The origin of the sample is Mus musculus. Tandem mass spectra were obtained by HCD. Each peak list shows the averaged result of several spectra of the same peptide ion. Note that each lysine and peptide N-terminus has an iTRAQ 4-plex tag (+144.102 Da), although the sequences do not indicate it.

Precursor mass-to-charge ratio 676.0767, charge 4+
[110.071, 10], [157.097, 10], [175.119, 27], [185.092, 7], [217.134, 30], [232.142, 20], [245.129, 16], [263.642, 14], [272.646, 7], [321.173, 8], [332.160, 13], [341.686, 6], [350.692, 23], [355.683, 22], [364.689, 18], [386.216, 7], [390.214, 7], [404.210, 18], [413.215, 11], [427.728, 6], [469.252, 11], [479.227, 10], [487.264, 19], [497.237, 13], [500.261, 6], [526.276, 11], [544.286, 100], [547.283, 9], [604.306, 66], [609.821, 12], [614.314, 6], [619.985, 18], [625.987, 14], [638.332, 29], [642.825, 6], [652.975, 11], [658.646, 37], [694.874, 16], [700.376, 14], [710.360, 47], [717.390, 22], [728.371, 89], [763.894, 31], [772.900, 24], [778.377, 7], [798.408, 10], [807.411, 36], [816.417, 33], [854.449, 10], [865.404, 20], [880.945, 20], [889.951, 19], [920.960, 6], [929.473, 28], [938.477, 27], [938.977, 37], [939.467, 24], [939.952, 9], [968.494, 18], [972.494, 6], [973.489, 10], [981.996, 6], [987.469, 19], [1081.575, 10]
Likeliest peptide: SPGTGPSPFSSS(ph)LGHINHLGGSLDR
How sure: medium, 80%
Other contenders: SPGTGPSPFSS(ph)SLGHINHLGGSLDR (very low, 15%)
Same sequence; the site is what is uncertain.
Organism: Mus musculus
Peak labels for the leading candidate:
110.071	immonium H
157.097	PS-CO internal
175.119	y(1)
185.092	PS internal
217.134	PF-CO internal
232.142	b(1)
245.129	PF internal
332.160	SPF internal
386.216	b(3)
427.728	y(8)++
469.252	b(4)-H2O
487.264	b(4)
497.237	PGTGPS internal
526.276	b(5)-H2O
544.286	b(5)
547.283	y(5)
604.306	y(6)
609.821	y(11)++
638.332	y(12)++
658.646	y(18)+++
694.874	y(13)++
700.376	a(7)
710.360	b(7)-H2O
717.390	y(7)
728.371	b(7)
772.900	y(15)-H3PO4++
778.377	y(14)++
807.411	b(8)-H2O
816.417	y(16)-H3PO4++
854.449	y(8)
865.404	y(16)++
889.951	y(17)-H3PO4++
938.477	y(18)-H3PO4++
938.977	y(18)-H3PO4++ isotope
939.467	y(18)-H3PO4++ 2nd isotope
968.494	y(9)
972.494	b(9)
981.996	y(19)-H3PO4++
987.469	y(18)++
1081.575	y(10)